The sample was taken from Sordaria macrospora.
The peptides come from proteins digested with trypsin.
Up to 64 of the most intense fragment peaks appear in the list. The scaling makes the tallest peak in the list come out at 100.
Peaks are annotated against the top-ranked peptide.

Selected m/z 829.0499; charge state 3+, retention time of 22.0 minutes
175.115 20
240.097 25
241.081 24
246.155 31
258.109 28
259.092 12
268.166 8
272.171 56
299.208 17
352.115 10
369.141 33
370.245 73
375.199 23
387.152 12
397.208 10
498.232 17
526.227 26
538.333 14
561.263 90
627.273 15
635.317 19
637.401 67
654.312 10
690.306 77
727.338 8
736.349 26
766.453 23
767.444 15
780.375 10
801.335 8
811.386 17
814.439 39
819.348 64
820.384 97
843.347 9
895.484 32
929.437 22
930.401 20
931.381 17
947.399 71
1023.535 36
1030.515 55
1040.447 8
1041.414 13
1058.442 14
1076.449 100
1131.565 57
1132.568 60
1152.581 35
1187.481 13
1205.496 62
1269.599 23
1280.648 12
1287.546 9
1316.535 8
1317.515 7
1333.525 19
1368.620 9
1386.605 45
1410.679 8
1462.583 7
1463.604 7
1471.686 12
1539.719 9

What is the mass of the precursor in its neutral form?
From (m/z − 1.00728) × 3 we get 2484.128 Da.

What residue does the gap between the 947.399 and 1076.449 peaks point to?
For a gap of 129.050, the match is glutamate (E), with residue mass 129.043.

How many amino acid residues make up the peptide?
Number of residues: 22.

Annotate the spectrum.
y2+ +AR 246.155 | y3+ +E 375.199 | y5+ +GE 561.263 | y6+ +E 690.306 | y7+ +E 819.348 | y8+ +Q 947.399 | y9+ +E 1076.449 | y10+ +E 1205.496 | y11+ +Q 1333.525 | y12+ +E 1462.583 | y18++ 1058.442 | b3+ +KAV 299.208 | b4+ +A 370.245 | b6+ +PA 538.333 | b7+ +V 637.401 | b8+ +E 766.453 | b9+ +E 895.484 | b10+ +Q 1023.535 | b11+ +E 1152.581 | b12+ +Q 1280.648 | y7-H2O+ 801.335 | y10-H2O+ 1187.481 | y11-NH3+ 1316.535 | internal EQ-H2O 240.097 | internal EE-H2O 241.081 | internal EQ 258.109 | internal EE 259.092 | internal VAP 268.166 | internal EEQ-H2O 369.141 | internal EEQ 387.152 | internal PAVE 397.208 | internal PAVEEQ 654.312

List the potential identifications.
KAVAPAVEEQEQEEQEEGEEAR
Assignment confidence: 99%

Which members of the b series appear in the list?
b3, b4, b6, b7, b8, b9, b10, b11 and b12.